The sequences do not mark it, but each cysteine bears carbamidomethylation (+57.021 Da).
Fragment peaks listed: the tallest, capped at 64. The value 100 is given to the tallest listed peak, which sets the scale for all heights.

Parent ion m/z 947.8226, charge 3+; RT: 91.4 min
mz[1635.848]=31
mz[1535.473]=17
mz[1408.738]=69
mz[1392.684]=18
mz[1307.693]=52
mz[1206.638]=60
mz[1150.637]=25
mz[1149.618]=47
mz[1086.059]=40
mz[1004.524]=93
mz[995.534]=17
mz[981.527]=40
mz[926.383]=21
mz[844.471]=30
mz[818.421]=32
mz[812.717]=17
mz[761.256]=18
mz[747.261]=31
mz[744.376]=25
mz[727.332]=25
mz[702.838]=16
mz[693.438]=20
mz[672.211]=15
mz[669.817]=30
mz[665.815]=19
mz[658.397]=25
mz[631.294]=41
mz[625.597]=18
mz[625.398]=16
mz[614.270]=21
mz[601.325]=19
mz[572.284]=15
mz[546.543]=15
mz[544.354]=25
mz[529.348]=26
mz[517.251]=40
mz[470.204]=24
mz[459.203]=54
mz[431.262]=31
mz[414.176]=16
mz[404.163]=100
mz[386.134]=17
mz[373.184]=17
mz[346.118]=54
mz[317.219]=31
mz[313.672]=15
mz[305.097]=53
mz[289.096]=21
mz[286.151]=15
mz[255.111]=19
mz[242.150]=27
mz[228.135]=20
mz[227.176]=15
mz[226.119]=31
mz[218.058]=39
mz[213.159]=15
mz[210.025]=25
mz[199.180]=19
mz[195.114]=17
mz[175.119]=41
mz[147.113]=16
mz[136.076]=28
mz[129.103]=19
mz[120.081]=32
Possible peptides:
1) GCQLLVYPGAFNLTTGPAHWELLQR (prob. 0.99)
Modifications: only the fixed ones
Calculated monoisotopic mass: 2840.4432 Da
Mass error: +1.0 ppm
Bond coverage: 15 of 24
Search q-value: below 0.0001
Protein match: Omega-amidase NIT2 (NIT2, Q9NQR4)
Residues: 169-193
Neutral mass: 2840.446 Da
Order not shown by the fragments: G1-C2, P8-L13, P17-A18, L22-Q24
Fragment annotation: 120.081: imm(F), 136.076: imm(Y), 175.119: y1+, 199.180: int. LL-CO, 213.159: int. LV, 218.058: b2+, 226.119: int. PGA, 227.176: int. LL, 228.135: int. NL, 242.150: int. QL, 286.151: y2-NH3+, 289.096: int. CQ, 346.118: b3+, 459.203: b4+, 529.348: y4+, 572.284: b5+, 658.397: y5+, 844.471: y6+, 981.527: y7+, 995.534: y18-H2O++, 1004.524: y18++, 1086.059: y19++, 1149.618: y9+, 1206.638: y10+, 1307.693: y11+, 1408.738: y12+

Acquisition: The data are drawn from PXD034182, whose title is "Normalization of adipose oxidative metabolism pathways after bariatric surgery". Source organism: Homo sapiens. The sample: material: subcutaneous abdominal adipose tissue; clinical group: morbid obesity; time: baseline (at surgery). Protein cleavage by trypsin. Acquisition: HCD on Q Exactive HF.